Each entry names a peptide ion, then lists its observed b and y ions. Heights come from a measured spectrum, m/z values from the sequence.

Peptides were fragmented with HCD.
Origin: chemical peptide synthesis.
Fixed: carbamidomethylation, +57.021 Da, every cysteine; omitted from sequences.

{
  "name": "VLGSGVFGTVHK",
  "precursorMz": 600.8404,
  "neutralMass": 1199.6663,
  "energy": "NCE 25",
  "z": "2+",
  "peaks": [[147.113, 9, "y1"], [213.160, 46, "b2"], [270.181, 9, "b3"], [284.172, 10, "y2"], [357.213, 7, "b4"], [383.240, 2, "y3"], [414.235, 5, "b5"], [422.737, 2, "y8++"], [466.253, 5, "y9++"], [484.288, 2, "y4"], [494.764, 46, "y10++"], [513.303, 8, "b6"], [527.788, 1, "b11++"], [541.309, 15, "y5"], [551.306, 43, "y11++"], [660.372, 2, "b7"], [688.378, 33, "y6"], [717.393, 1, "b8"], [787.446, 7, "y7"], [844.468, 20, "y8"], [917.509, 1, "b10"], [931.500, 10, "y9"], [988.521, 100, "y10"], [1054.568, 5, "b11"], [1101.605, 5, "y11"]]
}

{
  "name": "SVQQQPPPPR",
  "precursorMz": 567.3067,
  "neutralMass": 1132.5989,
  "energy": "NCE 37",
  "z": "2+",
  "peaks": [[175.119, 3, "y1"], [187.108, 9, "b2"], [272.172, 3, "y2"], [282.169, 6, "y5++"], [315.166, 9, "b3"], [369.224, 14, "y3"], [443.225, 4, "b4"], [466.277, 21, "y4"], [563.330, 100, "y5"], [571.283, 2, "b5"], [668.336, 1, "b6"], [691.389, 14, "y6"], [765.389, 1, "b7"], [819.447, 13, "y7"], [947.506, 7, "y8"]]
}

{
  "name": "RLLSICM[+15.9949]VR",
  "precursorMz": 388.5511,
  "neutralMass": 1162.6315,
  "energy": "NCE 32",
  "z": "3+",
  "peaks": [[175.119, 25, "y1"], [270.192, 20, "b2"], [274.187, 18, "y2"], [291.130, 6, "y4++"], [347.672, 1, "y5++"], [383.277, 30, "b3"], [421.223, 21, "y3"], [470.309, 100, "b4"], [581.253, 52, "y4"], [583.393, 17, "b5"], [694.337, 4, "y5"], [743.423, 2, "b6"], [781.370, 1, "y6"]]
}

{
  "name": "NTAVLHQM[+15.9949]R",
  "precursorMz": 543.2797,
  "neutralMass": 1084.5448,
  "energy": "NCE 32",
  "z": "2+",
  "peaks": [[175.119, 68, "y1"], [216.098, 100, "b2"], [287.135, 46, "b3"], [318.677, 16, "b6++"], [350.682, 22, "y5++"], [386.203, 36, "b4"], [435.734, 25, "y7++"], [450.213, 18, "y3"], [486.258, 26, "y8++"], [587.272, 59, "y4"], [636.346, 73, "b6"], [700.356, 59, "y5"], [799.424, 62, "y6"], [870.461, 46, "y7"]]
}